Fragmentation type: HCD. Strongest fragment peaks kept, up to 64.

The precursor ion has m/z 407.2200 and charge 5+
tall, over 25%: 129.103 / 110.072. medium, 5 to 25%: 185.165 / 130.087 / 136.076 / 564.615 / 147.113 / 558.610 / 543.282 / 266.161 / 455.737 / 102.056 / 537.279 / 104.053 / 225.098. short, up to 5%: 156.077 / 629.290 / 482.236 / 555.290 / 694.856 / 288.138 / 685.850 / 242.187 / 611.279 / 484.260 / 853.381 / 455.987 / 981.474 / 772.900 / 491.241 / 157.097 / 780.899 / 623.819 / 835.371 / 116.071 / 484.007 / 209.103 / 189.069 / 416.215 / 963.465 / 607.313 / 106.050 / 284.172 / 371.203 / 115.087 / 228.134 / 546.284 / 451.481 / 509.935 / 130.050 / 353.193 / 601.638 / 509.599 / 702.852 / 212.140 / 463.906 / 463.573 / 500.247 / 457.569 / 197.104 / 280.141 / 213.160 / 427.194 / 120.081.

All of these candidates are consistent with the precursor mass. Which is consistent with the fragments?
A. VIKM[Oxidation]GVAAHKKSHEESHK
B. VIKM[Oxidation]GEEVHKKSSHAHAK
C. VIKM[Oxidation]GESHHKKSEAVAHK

Answer: A (VIKM[Oxidation]GVAAHKKSHEESHK).

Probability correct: 90%
Peak assignments:
129.103	y1-H2O
110.072	H immonium
185.165	a2
130.087	y1-NH3
564.615	y15³⁺
147.113	y1
266.161	y2-H2O
102.056	E immonium
104.053	M immonium
225.098	internal SH
629.290	y5
482.236	y4-H2O
555.290	y9²⁺
694.856	y12²⁺
685.850	y12-H2O²⁺
242.187	internal IK
611.279	y5-H2O
853.381	y7
981.474	y8
772.900	y14²⁺
491.241	y8²⁺
157.097	internal GV
623.819	y10²⁺
835.371	y7-H2O
209.103	internal AH
416.215	y10³⁺
963.465	y8-H2O
607.313	y16³⁺
284.172	y2
371.203	y3
228.134	internal GVA
546.284	y9-H2O²⁺
353.193	y3-H2O
463.906	y12³⁺ iso1
463.573	y12³⁺
500.247	y4
197.104	internal SH-CO
280.141	internal AAH
213.160	b2
427.194	y7²⁺